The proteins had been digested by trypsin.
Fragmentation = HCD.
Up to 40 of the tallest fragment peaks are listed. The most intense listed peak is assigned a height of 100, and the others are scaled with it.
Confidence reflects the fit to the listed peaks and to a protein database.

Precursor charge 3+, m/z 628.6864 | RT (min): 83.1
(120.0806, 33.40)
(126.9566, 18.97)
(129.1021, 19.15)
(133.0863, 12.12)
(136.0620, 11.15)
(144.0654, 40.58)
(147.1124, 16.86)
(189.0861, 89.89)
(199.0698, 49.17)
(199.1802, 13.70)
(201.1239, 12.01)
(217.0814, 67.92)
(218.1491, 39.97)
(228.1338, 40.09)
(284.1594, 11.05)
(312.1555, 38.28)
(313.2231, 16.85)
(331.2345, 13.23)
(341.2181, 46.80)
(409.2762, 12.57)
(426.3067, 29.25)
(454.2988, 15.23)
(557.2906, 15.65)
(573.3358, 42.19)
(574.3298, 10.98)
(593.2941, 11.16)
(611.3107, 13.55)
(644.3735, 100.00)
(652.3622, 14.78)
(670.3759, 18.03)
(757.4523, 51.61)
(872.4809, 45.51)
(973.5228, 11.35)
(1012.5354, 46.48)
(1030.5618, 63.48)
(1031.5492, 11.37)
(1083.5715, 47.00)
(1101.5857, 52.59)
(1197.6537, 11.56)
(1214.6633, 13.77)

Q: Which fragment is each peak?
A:
147.1124 y(1)
218.1491 y(2)
331.2345 y(3)
573.3358 y(5)
644.3735 y(6)
757.4523 y(7)
872.4809 y(8)
973.5228 y(9)
1030.5618 y(10)
1101.5857 y(11)
1214.6633 y(12)
217.0814 b(2)
557.2906 b(6)
670.3759 b(7)
129.1021 y(1)-H2O
201.1239 y(2)-NH3
313.2231 y(3)-H2O
1012.5354 y(10)-H2O
1083.5715 y(11)-H2O
1197.6537 y(12)-NH3
199.0698 b(2)-H2O
312.1555 b(3)-H2O
652.3622 b(7)-H2O
189.0861 a(2)
228.1338 internal LGG
341.2181 internal LGGL

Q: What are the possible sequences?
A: DTLGGLLLAGTDLANQLAK
ID confidence: 99%

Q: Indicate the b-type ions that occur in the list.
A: b2, b6 and b7.

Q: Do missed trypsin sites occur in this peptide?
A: None were missed.